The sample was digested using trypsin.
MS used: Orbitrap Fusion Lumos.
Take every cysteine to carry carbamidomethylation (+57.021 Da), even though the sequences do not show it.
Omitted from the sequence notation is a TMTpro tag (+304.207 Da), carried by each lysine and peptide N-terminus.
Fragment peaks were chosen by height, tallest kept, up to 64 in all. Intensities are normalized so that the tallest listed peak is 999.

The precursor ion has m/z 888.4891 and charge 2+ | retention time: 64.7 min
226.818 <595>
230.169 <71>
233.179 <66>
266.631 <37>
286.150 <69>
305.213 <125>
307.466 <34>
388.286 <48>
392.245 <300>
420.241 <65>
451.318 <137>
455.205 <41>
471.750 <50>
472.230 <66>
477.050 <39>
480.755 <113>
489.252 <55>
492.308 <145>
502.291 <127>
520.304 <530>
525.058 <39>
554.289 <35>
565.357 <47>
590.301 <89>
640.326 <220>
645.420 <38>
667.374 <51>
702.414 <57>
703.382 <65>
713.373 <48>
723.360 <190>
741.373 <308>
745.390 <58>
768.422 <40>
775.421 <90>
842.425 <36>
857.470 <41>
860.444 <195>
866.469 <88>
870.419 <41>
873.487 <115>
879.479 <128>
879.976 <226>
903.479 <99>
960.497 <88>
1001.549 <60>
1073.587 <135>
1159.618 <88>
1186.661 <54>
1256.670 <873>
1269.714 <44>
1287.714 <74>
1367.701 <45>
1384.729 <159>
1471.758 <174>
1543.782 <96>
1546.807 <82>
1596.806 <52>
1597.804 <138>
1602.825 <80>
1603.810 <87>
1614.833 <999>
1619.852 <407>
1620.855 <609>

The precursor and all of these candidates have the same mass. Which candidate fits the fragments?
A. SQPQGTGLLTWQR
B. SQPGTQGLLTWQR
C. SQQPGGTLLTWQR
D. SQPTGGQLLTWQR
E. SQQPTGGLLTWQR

Candidate B: SQPGTQGLLTWQR. Matched b and y fragment ions: 14 for A, 16 for B, 11 for C, 14 for D and 13 for E.

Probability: 99%
Fragment matches:
ion	m/z
y3	489.252
y4	590.301
y5	703.382
y7	873.487
y8	1001.549
y10	1159.618
y11	1256.670
y12	1384.729
b1	392.245
b2	520.304
b5	775.421
b6	903.479
b7	960.497
b8	1073.587
b9	1186.661
b10	1287.714
y2-NH3	286.150
y3-NH3	472.230
y12-NH3	1367.701
b2-H2O	502.291
b10-H2O	1269.714
a2	492.308
p-H2O²⁺	879.479
p-NH3²⁺	879.976
PGTQGL internal	554.289
whole tag	305.213